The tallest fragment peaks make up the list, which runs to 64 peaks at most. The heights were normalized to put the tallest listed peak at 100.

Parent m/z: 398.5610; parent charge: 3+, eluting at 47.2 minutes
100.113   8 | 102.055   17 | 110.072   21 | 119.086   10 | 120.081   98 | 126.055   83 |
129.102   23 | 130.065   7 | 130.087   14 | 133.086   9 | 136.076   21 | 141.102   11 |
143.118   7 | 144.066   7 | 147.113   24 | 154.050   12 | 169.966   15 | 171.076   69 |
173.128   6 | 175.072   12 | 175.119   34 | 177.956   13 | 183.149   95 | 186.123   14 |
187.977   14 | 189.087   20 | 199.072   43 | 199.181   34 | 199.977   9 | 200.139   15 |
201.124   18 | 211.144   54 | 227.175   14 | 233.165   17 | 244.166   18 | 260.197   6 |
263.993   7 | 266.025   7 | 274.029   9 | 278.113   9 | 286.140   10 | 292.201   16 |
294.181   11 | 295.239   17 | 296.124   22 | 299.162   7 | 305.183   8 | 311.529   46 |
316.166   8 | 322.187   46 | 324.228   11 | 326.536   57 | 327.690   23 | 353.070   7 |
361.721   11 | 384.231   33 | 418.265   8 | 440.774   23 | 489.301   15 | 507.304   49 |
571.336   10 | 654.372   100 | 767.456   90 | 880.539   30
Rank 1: ESPLLFK[Carbamidomethyl]FR - 90%
Modifications: carbamidomethylation on K7
Formula: C57H88N14O14
Theoretical neutral mass: 1192.6604 Da
Precursor error: +0.6 ppm
Matched intensity: 58%
Bonds covered: 7 of 8
Fragment annotation:
100.113   8 <unassigned> | 102.055   17 <a1> | 110.072   21 <unassigned> | 119.086   10 <unassigned> | 120.081   98 <F immonium> | 126.055   83 <unassigned> |
129.102   23 <unassigned> | 130.065   7 <unassigned> | 130.087   14 <unassigned> | 133.086   9 <unassigned> | 136.076   21 <unassigned> | 141.102   11 <unassigned> |
143.118   7 <unassigned> | 144.066   7 <unassigned> | 147.113   24 <unassigned> | 154.050   12 <unassigned> | 169.966   15 <unassigned> | 171.076   69 <unassigned> |
173.128   6 <unassigned> | 175.072   12 <unassigned> | 175.119   34 <y1> | 177.956   13 <unassigned> | 183.149   95 <internal-PL-CO> | 186.123   14 <unassigned> |
187.977   14 <unassigned> | 189.087   20 <a2> | 199.072   43 <b2-H2O> | 199.181   34 <internal-LL-CO> | 199.977   9 <unassigned> | 200.139   15 <unassigned> |
201.124   18 <unassigned> | 211.144   54 <internal-PL> | 227.175   14 <internal-LL> | 233.165   17 <unassigned> | 244.166   18 <unassigned> | 260.197   6 <unassigned> |
263.993   7 <unassigned> | 266.025   7 <unassigned> | 274.029   9 <unassigned> | 278.113   9 <unassigned> | 286.140   10 <a3> | 292.201   16 <unassigned> |
294.181   11 <unassigned> | 295.239   17 <unassigned> | 296.124   22 <b3-H2O> | 299.162   7 <unassigned> | 305.183   8 <unassigned> | 311.529   46 <unassigned> |
316.166   8 <unassigned> | 322.187   46 <y2> | 324.228   11 <internal-PLL> | 326.536   57 <y7+++> | 327.690   23 <y4++> | 353.070   7 <unassigned> |
361.721   11 <unassigned> | 384.231   33 <y5++> | 418.265   8 <unassigned> | 440.774   23 <y6++> | 489.301   15 <y7++> | 507.304   49 <y3> |
571.336   10 <unassigned> | 654.372   100 <y4> | 767.456   90 <y5> | 880.539   30 <y6>

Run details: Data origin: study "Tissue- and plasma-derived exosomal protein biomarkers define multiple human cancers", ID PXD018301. The study covers Homo sapiens and Mus musculus. Recorded for this sample: strain: 4T1 (breast cancer cell line); material: exosomes from cell culture supernatant; extract: sequential ultracentrifugation, tryptic digest. Proteins were cut into peptides with trypsin. Peptide fragmentation: HCD.